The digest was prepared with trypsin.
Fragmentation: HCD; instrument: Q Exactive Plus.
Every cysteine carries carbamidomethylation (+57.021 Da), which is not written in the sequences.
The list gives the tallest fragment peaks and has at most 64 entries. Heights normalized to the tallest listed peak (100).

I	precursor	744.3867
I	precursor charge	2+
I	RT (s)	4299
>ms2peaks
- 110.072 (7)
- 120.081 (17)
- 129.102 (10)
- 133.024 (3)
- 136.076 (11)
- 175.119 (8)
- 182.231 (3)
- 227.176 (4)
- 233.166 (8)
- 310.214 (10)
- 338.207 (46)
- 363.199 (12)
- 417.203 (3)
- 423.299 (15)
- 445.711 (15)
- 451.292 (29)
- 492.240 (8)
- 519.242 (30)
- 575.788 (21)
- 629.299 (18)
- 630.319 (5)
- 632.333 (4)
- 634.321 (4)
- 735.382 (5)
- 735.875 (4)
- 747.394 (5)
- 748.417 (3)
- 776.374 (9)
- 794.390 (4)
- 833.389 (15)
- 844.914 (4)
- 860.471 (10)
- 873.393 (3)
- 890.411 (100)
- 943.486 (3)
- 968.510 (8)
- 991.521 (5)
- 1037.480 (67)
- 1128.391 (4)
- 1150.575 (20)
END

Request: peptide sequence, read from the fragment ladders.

The neutral mass is 1486.759 Da for the 2+ precursor at m/z 744.3867.

y ions in order from the C-terminus, measured from water plus a proton (19.018):
y1 175.119: +156.101 = R
y3 363.199: +188.080 = possibly G + M, or S + T (order not shown)
y4 492.240: +129.041 = E
y5 629.299: +137.059 = H
y6 776.374: +147.075 = F
y7 833.389: +57.015 = G
y8 890.411: +57.022 = G
y9 1037.480: +147.069 = F
y10 1150.575: +113.095 = L/I
The last y ion falls 337.19 short of MH+, which corresponds to a stretch of undetermined residues

b series from the N-terminal end, starting value H+ (1.007):
b? 338.207: +337.200 = a stretch of undetermined residues
b? 451.292: +113.085 = L/I

Sequence with mass gaps: [337.200 Da]LFGGFHE[188.080 Da]R. Each L may be isoleucine.

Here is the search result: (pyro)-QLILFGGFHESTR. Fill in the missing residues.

The gap of 337.200 is (pyro)-QLI, calculated 337.200.
The gap of 188.080 is ST, calculated 188.080.
Calculated mass 1486.757 Da; observed 1486.759 Da.

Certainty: very high, 99%
Peak identities:
110.07,immonium H
120.08,immonium F
175.12,y1
227.18,LI internal
310.21,a3
338.21,b3
363.20,y3
417.20,y7^2+
423.30,a4
445.71,y8^2+
451.29,b4
492.24,y4
519.24,y9^2+
575.79,y10^2+
629.30,y5
632.33,y11^2+
735.38,precursor-H2O^2+
735.88,precursor-NH3^2+
776.37,y6
833.39,y7
873.39,y8-NH3
890.41,y8
1037.48,y9
1150.58,y10